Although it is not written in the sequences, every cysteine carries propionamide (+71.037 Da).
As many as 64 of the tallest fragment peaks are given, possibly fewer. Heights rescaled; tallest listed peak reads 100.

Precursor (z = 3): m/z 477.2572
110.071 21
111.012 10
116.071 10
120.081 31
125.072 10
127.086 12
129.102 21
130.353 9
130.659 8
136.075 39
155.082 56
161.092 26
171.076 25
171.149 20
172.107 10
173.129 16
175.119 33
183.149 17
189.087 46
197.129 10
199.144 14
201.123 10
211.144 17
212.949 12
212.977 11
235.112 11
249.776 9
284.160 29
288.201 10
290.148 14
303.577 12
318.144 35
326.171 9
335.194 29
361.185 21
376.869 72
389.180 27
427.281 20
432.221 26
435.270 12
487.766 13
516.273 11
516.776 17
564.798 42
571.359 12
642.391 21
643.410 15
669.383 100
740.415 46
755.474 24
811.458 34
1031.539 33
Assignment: TSLPGYAAPHFIR
Probability: 99%
PTMs: none
Chemical formula: C67H100N18O17
Calculated monoisotopic mass: 1428.7514 Da
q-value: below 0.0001
Protein match: long-chain-fatty-acid--CoA ligase (SLC27A5, A6QM10)
Location: 618-630
Protein's organism: Bos taurus
Measured neutral mass: 1428.750 Da
Annotated peaks: 110.071 is immonium H | 120.081 is immonium F | 127.086 is int. PG-CO | 136.075 is immonium Y | 155.082 is int. PG | 161.092 is a2 | 171.076 is b2-H2O | 173.129 is int. SL-CO | 175.119 is y1 | 183.149 is int. LP-CO | 189.087 is b2 | 201.123 is int. SL | 211.144 is int. LP | 284.160 is b3-H2O | 288.201 is y2 | 318.144 is int. PGY | 335.194 is y5++ | 376.869 is y10+++ | 389.180 is int. PGYA | 435.270 is y3 | 487.766 is y8++ | 516.273 is y9++ | 564.798 is y10++ | 669.383 is y5 | 740.415 is y6 | 811.458 is y7 | 1031.539 is y9

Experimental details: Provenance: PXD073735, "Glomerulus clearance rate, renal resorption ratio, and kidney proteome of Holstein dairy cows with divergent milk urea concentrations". Organism(s): Bos taurus. The proteins underwent trypsin digestion. Instrument = Q Exactive HF.